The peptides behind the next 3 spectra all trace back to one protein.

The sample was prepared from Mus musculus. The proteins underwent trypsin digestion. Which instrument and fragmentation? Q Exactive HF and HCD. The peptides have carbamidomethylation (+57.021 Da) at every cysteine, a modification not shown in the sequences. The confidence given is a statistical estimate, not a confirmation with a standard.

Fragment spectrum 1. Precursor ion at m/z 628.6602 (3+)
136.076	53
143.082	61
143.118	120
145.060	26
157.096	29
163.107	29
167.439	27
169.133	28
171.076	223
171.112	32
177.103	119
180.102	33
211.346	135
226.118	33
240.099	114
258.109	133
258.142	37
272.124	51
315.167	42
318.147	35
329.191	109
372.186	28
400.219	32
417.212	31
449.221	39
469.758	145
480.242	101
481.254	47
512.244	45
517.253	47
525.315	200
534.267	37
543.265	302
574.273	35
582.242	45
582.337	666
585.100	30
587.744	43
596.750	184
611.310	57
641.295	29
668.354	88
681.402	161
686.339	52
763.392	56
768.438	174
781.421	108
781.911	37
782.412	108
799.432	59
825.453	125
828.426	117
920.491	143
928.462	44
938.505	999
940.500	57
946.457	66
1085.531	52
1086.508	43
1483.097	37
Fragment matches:
329.191  y3 +GPR
525.315  y5 +PV
582.337  y6 +G
681.402  y7 +V
768.438  y8 +S
825.453  y9 +G
938.505  y10 +P[Oxidation]
469.758  y10++
1085.531  y11 +M[Oxidation]
543.265  y11++
145.060  b2 +SG
258.142  b3 +L
315.167  b4 +G
686.339  b8
799.432  b9 +L
946.457  b10 +M[Oxidation]
920.491  y10-H2O
534.267  y11-H2O++
512.244  b6-H2O
611.310  b7-H2O
781.421  b9-H2O
782.412  b9-NH3
928.462  b10-H2O
143.082  internal-P[Oxidation]G-CO
143.118  internal-GL-CO
157.096  internal-VG
171.076  internal-P[Oxidation]G
171.112  internal-GL
240.099  internal-P[Oxidation]GS-H2O
258.109  internal-P[Oxidation]GS
318.147  internal-GLM[Oxidation]
372.186  internal-GSQV
417.212  internal-VGLM[Oxidation]
Likeliest peptide: SGLGSQVGLM[Oxidation]P[Oxidation]GSVGPVGPR, probability 90%

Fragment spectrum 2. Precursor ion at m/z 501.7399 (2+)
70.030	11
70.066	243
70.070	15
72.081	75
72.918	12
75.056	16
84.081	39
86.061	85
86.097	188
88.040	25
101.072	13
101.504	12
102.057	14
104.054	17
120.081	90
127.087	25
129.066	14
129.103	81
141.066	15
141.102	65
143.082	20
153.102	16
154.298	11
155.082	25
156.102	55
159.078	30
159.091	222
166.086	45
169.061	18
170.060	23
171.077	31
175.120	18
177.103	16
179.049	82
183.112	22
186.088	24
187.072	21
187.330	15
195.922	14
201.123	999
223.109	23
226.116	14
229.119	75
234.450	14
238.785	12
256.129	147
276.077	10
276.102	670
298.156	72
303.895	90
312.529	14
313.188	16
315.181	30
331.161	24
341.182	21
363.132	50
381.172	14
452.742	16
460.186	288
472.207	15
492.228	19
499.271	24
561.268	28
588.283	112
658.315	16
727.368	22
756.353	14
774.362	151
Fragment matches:
179.049  y1 +C
276.102  y2 +P
363.132  y3 +S
460.186  y4 +P
588.283  y5 +K
774.362  y6 +W
229.119  b2 +DI
756.353  y6-H2O
88.040  a1
201.123  a2
313.188  internal-KPS
315.181  internal-WK
70.066  Imm-P
84.081  Imm-K-NH3
86.097  Imm-L/I
159.091  Imm-W
Likeliest peptide: DIWKPSPC, probability 99%

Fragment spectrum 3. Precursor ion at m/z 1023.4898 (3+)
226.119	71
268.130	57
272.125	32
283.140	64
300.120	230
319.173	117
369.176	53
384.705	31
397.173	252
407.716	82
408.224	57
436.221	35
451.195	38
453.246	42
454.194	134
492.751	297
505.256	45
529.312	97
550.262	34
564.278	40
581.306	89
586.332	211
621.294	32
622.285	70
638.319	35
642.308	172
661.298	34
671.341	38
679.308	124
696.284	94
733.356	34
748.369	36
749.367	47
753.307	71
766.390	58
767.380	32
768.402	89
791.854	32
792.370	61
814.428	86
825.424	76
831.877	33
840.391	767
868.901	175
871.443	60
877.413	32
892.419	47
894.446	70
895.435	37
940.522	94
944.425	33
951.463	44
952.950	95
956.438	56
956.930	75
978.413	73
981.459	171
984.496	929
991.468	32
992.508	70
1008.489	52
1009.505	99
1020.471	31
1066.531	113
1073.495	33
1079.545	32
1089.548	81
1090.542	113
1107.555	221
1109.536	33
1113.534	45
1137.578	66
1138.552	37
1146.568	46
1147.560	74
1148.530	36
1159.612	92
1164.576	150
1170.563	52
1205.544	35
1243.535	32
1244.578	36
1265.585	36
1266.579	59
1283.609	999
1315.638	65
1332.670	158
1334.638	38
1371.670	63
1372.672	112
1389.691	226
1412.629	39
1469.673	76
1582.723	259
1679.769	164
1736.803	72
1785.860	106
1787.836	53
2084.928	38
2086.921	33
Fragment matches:
319.173  y3 +GSR
529.312  y5 +PI
586.332  y6 +G
814.428  y8 +PM
407.716  y8++
871.443  y9 +G
436.221  y9++
984.496  y10 +P[Oxidation]
492.751  y10++
1113.534  y11 +E
1170.563  y12 +G
1283.609  y13 +P[Oxidation]
642.308  y13++
1469.673  y15 +GE
1582.723  y16 +P[Oxidation]
791.854  y16++
1679.769  y17 +P
840.391  y17++
1736.803  y18 +G
868.901  y18++
952.950  y20++ +PA
981.459  y21++ +G
1244.578  y27++
283.140  b3 +GPQ
453.246  b5 +GL
581.306  b6 +Q
638.319  b7 +G
766.390  b8 +Q
894.446  b9 +Q
951.463  b10 +G
1008.489  b11 +G
1107.555  b12 +V
1164.576  b13 +G
1332.670  b15 +PA
1389.691  b16 +G
1785.860  b20
1265.585  y13-H2O
1266.579  y13-NH3
831.877  y17-NH3++
944.425  y20-NH3++
564.278  b6-NH3
621.294  b7-NH3
748.369  b8-H2O
749.367  b8-NH3
877.413  b9-NH3
991.468  b11-NH3
1089.548  b12-H2O
1090.542  b12-NH3
1146.568  b13-H2O
1147.560  b13-NH3
1315.638  b15-NH3
1371.670  b16-H2O
1372.672  b16-NH3
226.119  internal-PQ
268.130  internal-GPP[Oxidation]
300.120  internal-P[Oxidation]GE
397.173  internal-PP[Oxidation]GE
Likeliest peptide: GPQGLQGQQGGVGPAGPP[Oxidation]GEP[Oxidation]GEP[Oxidation]GPMGPIGSR, probability 90%

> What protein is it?
Collagen alpha-2(V) chain (Col5a2, Q3U962).

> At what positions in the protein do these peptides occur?
DIWKPSPC (51-58), SGLGSQVGLMPGSVGPVGPR (200-219), GPQGLQGQQGGVGPAGPPGEPGEPGPMGPIGSR (220-252).

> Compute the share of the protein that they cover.
61 of 1497 amino acid residues (4%).